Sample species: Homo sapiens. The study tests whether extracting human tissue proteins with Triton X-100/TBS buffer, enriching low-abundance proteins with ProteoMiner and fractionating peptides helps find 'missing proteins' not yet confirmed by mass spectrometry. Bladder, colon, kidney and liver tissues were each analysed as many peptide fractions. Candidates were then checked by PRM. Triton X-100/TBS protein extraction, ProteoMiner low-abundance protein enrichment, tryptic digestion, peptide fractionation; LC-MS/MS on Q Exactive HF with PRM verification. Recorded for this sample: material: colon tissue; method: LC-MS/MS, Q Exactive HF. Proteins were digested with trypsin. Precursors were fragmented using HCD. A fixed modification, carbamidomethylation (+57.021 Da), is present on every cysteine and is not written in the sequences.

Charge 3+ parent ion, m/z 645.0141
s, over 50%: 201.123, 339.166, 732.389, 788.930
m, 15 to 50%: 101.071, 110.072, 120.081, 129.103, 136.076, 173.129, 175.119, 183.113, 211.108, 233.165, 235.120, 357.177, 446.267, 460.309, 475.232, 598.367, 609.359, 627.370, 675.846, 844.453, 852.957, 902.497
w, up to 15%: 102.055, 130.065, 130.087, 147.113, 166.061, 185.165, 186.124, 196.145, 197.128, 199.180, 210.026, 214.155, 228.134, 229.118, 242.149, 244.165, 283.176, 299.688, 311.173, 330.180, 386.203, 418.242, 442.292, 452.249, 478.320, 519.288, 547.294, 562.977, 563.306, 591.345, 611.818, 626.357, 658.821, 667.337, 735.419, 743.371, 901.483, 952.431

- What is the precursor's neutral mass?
  Applying (m/z − 1.00728) × 3 yields 1932.020 Da.

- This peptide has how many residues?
  Length: 16 residues.

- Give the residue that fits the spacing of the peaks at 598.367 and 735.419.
  The distance between the peaks is 137.052, which fits the residue mass of histidine (H), 137.059.

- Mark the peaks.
  175.119 (y1 +R); 598.367 (y5); 299.688 (y5 2+); 735.419 (y6 +H); 446.267 (y7 2+ +R); 547.294 (y9 2+ +SD); 611.818 (y10 2+ +E); 675.846 (y11 2+ +Q); 732.389 (y12 2+ +L); 788.930 (y13 2+ +L); 852.957 (y14 2+ +Q); 902.497 (y15 2+ +V); 229.118 (b2 +EV); 357.177 (b3 +Q); 667.337 (y11-NH3 2+); 844.453 (y14-NH3 2+); 211.108 (b2-H2O); 339.166 (b3-H2O); 452.249 (b4-H2O); 102.055 (a1); 201.123 (a2); 214.155 (internal QL-CO); 228.134 (internal VQ); 235.120 (internal HP); 242.149 (internal QL); 311.173 (internal PNV); 101.071 (immonium Q); 110.072 (immonium H)

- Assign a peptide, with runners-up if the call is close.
  EVQLLQESDRHPNVLR 99%

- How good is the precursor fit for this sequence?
  Error +1.4 ppm vs. calculated m/z 645.0132.